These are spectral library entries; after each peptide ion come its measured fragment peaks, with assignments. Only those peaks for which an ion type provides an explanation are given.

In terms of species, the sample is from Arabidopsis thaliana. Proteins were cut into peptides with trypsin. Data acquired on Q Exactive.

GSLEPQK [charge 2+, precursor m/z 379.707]
[127.051, 3] "b2-H2O+";
[129.103, 27] "y1-H2O+";
[130.087, 13] "y1-NH3+";
[145.062, 15] "b2+";
[147.113, 18] "y1+";
[173.129, 21] "internal-SL-CO";
[198.125, 7] "internal-PQ-CO";
[201.125, 8] "internal-SL";
[209.092, 4] "internal-EP-H2O";
[215.140, 17] "internal-LE-CO";
[226.120, 43] "internal-PQ";
[227.103, 3] "internal-EP";
[240.135, 27] "b3-H2O+";
[243.135, 13] "internal-LE";
[257.162, 8] "y2-H2O+";
[258.145, 19] "b3+";
[275.172, 9] "y2+";
[354.215, 5] "y3-H2O+";
[355.199, 4] "y3-NH3+";
[369.182, 3] "b4-H2O+";
[370.703, 2] "parent-H2O++";
[372.226, 100] "y3+";
[466.233, 3] "b5-H2O+";
[483.259, 47] "y4-H2O+";
[501.270, 18] "y4+";
[614.355, 15] "y5+"
Match confidence: 0.98

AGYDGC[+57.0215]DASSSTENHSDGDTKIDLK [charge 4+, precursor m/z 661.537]
[129.067, 8] "b2+";
[129.103, 34] "y1-H2O+";
[130.087, 13] "y1-NH3+";
[133.044, 8] "immonium C(cam)";
[136.077, 100] "immonium Y";
[147.114, 26] "y1+";
[260.199, 48] "y2+";
[333.088, 16] "internal-DGC[+57.0215]";
[336.122, 8] "internal-GYD";
[340.130, 8] "internal-HSD";
[375.227, 10] "y3+";
[407.159, 11] "b4+";
[458.265, 10] "internal-DTKI";
[488.313, 8] "y4+";
[739.241, 10] "b7+";
[786.886, 10] "y14++";
[830.402, 16] "y15++";
[865.410, 8] "y16-NH3++";
[873.914, 19] "y16++";
[908.426, 7] "y17-H2O++";
[917.431, 24] "y17++";
[952.950, 9] "y18++";
[953.451, 12] "y18++ iso1";
[1010.471, 14] "y19++"
Match confidence: 0.99

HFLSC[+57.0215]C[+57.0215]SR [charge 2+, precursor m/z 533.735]
[120.082, 8] "immonium F";
[133.043, 2] "immonium C(cam)";
[158.093, 2] "y1-NH3+";
[175.120, 11] "y1+";
[245.127, 1] "y2-NH3+";
[257.141, 55] "a2+";
[262.153, 2] "y2+";
[285.136, 50] "b2+";
[321.069, 2] "internal-C[+57.0215]C[+57.0215]";
[380.209, 21] "b3-H2O+";
[398.221, 1] "b3+";
[405.154, 4] "y3-NH3+";
[422.180, 2] "y3+";
[524.729, 1] "parent-H2O++";
[565.188, 2] "y4-NH3+";
[582.216, 5] "y4+";
[652.227, 2] "y5-NH3+";
[669.248, 37] "y5+";
[764.322, 6] "y6-H2O+";
[765.305, 4] "y6-NH3+";
[782.332, 100] "y6+";
[911.392, 2] "y7-H2O+";
[912.375, 2] "y7-NH3+";
[929.402, 81] "y7+"
Match confidence: 0.99

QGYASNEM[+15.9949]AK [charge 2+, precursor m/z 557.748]
[129.103, 16] "y1-H2O+";
[130.087, 5] "y1-NH3+";
[136.076, 100] "immonium Y";
[147.114, 14] "y1+";
[158.094, 5] "a2+";
[168.077, 28] "b2-H2O+";
[169.062, 10] "b2-NH3+";
[186.088, 14] "b2+";
[207.113, 4] "internal-YA-CO";
[218.151, 5] "y2+";
[235.109, 6] "internal-YA";
[301.189, 5] "y3-CH4SO+";
[332.125, 36] "b3-NH3+";
[349.154, 14] "b3+";
[365.188, 13] "y3+";
[402.176, 4] "b4-H2O+";
[478.163, 3] "internal-SNEM[+15.9949]";
[494.233, 5] "y4+";
[544.276, 13] "y5-CH4SO+";
[548.741, 23] "parent-H2O++";
[603.253, 5] "b6-H2O+";
[608.272, 14] "y5+";
[631.310, 36] "y6-CH4SO+";
[678.281, 4] "y6-NH3+";
[695.308, 54] "y6+";
[702.346, 27] "y7-CH4SO+";
[732.298, 14] "b7-H2O+";
[733.284, 4] "b7-NH3+";
[766.343, 33] "y7+";
[929.398, 11] "y8+";
[986.425, 5] "y9+"
Match confidence: 0.99

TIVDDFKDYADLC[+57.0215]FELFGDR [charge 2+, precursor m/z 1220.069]
[120.082, 14] "immonium F";
[136.077, 5] "immonium Y";
[175.120, 39] "y1+";
[187.145, 66] "a2+";
[215.104, 3] "internal-VD";
[215.140, 62] "b2+";
[276.173, 10] "internal-FK";
[290.148, 5] "y2+";
[314.210, 11] "b3+";
[330.131, 33] "internal-VDD";
[347.169, 26] "y3+";
[378.132, 7] "internal-DDF";
[391.199, 9] "internal-DFK";
[429.236, 5] "b4+";
[477.202, 10] "internal-VDDF";
[494.239, 25] "y4+";
[506.227, 9] "internal-DDFK";
[526.253, 8] "b5-H2O+";
[544.265, 19] "b5+";
[607.325, 33] "y5+";
[663.337, 6] "a6+";
[673.322, 9] "b6-H2O+";
[691.337, 8] "b6+";
[736.367, 16] "y6+";
[874.908, 16] "y14++";
[883.433, 23] "y7+";
[916.451, 12] "b8-H2O+";
[934.457, 33] "b8+";
[948.442, 19] "y15++";
[1005.961, 10] "y16++";
[1026.439, 5] "y8-NH3+";
[1043.466, 43] "y8+";
[1063.478, 8] "y17++";
[1097.533, 13] "b9+";
[1113.004, 16] "y18++";
[1156.555, 72] "y9+";
[1168.555, 5] "b10+";
[1211.066, 5] "parent-H2O++";
[1211.569, 11] "parent-NH3++";
[1271.578, 46] "y10+";
[1283.579, 14] "b11+";
[1342.616, 62] "y11+";
[1505.684, 60] "y12+";
[1603.701, 5] "y13-NH3+";
[1620.708, 100] "y13+";
[1748.810, 34] "y14+";
[1895.876, 13] "y15+";
[2010.890, 6] "y16+";
[2125.949, 9] "y17+"
Match confidence: 0.99